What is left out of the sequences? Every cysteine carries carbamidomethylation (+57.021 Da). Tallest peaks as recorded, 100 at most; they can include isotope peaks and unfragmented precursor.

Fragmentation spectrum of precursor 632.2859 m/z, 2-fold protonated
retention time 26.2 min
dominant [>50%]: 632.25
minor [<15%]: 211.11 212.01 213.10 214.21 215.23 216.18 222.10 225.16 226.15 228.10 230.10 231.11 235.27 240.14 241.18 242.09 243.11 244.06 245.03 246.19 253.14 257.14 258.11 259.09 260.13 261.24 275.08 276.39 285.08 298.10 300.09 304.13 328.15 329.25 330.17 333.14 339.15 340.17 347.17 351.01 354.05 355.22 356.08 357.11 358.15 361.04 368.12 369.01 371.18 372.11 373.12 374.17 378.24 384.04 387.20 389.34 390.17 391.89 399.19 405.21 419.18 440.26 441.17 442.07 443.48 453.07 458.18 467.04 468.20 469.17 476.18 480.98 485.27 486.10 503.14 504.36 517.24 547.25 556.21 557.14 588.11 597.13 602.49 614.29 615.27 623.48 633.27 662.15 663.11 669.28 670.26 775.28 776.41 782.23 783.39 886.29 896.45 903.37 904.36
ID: DGGMQIDAETAR 0.99
Modifications: none; Molecular formula: C49H82N16O21S; Theoretical neutral mass: 1262.5561 Da; Matched intensity: 14%; Bond coverage: 7 of 11; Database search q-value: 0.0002; From protein: Polyketide synthase PksL (pksL, Q05470); Position in protein: 1706-1717; Protein's organism: Bacillus subtilis; Neutral mass: 1262.557 Da; Stretches of unproven order: D1-G3, T10-R12
Peak labels:
* 212.01 = b3-18
* 228.10 = y2-18
* 230.10 = b3
* 347.17 = y3
* 361.04 = b4
* 458.18 = y4-18
* 476.18 = y4
* 547.25 = y5
* 623.48 = precursor-18^2
* 662.15 = y6
* 663.11 = y6+i
* 775.28 = y7
* 776.41 = y7+i
* 903.37 = y8
* 904.36 = y8+i

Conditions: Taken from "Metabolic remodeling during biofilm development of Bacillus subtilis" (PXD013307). The sample originates from Bacillus subtilis subsp. subtilis NCIB 3610 = ATCC 6051 = DSM 10. The sample: strain: NCIB 3610; material: pellicle biofilm cells; time: 28 h. Digest: trypsin. Fragmented using HCD. MS2 resolution: low (0.5 m/z tolerance).